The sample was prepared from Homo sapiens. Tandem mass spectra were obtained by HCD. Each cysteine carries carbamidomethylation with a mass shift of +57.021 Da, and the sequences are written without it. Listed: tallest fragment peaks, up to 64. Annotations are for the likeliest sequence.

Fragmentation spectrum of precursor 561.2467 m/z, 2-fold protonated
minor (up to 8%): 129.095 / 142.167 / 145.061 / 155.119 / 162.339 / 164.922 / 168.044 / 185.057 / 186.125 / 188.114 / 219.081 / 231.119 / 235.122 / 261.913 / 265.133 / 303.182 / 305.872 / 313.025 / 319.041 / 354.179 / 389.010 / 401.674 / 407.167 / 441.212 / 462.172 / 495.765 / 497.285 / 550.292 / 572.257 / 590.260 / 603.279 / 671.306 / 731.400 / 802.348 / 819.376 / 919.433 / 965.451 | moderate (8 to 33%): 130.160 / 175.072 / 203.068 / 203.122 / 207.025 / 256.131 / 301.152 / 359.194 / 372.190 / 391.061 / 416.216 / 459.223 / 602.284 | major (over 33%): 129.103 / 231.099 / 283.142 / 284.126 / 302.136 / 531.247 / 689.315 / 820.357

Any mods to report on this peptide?
Yes, report deamidation on N7.

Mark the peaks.
a(2): 175.07
b(2)-H2O: 185.06
internal-GK: 186.13
b(2): 203.07
internal-VM-CO: 203.12
internal-MS: 219.08
y(2): 231.10
internal-VM: 231.12
b(3)-H2O: 284.13
internal-N[Deamidated]GK: 301.15
b(3): 302.14
y(3): 359.19
internal-AN[Deamidated]GK: 372.19
y(8)-H2O²⁺: 401.67
y(4): 416.22
y(5): 531.25
y(6): 602.28
y(7)-H2O: 671.31
y(7): 689.32
y(8)-H2O: 802.35
y(8): 820.36
y(9): 919.43

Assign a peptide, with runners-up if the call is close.
DSVMSAN[Deamidated]GKPD
Probability: 99%
Lower-ranked matches: none

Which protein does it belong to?
Large ribosomal subunit protein uL10m (MRPL10, Q7Z7H8), residues 244 to 254.

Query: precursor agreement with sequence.
The error is +7.3 ppm, given a calculated m/z of 561.2426.

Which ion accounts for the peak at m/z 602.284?
At m/z 602.284: y(6), corresponding to the last 6 residues (ANGKPD), charge 1+.